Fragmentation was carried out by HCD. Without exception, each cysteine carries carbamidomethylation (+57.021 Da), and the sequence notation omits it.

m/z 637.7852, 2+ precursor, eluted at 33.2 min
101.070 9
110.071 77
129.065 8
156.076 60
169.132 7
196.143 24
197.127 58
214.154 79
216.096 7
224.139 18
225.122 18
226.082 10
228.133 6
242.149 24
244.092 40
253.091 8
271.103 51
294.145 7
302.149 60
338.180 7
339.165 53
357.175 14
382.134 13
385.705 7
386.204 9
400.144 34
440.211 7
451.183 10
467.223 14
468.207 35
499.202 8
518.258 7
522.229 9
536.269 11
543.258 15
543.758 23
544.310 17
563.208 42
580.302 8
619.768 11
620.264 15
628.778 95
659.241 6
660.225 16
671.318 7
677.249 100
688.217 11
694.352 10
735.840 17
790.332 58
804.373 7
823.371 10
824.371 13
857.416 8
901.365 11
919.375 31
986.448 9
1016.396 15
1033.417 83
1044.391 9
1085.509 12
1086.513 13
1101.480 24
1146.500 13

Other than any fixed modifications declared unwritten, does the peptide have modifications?
Modifications to report: none.

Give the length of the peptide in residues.
It has 10 residues.

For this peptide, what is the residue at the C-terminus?
H (histidine).

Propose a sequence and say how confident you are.
QLNEINYEDH, probability 0.99

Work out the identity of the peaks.
y1	156.076
y2	271.103
y3	400.144
y4	563.208
y5	677.249
y6	790.332
y7	919.375
y8	1033.417
y9	1146.500
b2	242.149
y2-H2O	253.091
y3-H2O	382.134
y5-H2O	659.241
y5-NH3	660.225
y7-H2O	901.365
y7-H2O++	451.183
y8-NH3	1016.396
b2-H2O	224.139
b2-NH3	225.122
b3-H2O	338.180
b3-NH3	339.165
b4-H2O	467.223
b4-NH3	468.207
b5-H2O	580.302
b6-H2O	694.352
b7-H2O	857.416
b8-H2O	986.448
b9-H2O	1101.480
a1	101.070
a2	214.154
precursor-H2O++	628.778
NE-CO internal	216.096
NE-H2O internal	226.082
LN internal	228.133
NE internal	244.092
LNE internal	357.175
Imm-H	110.071

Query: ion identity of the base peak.
It is y5 at m/z 677.249: the last 5 residues (NYEDH), charge 1+.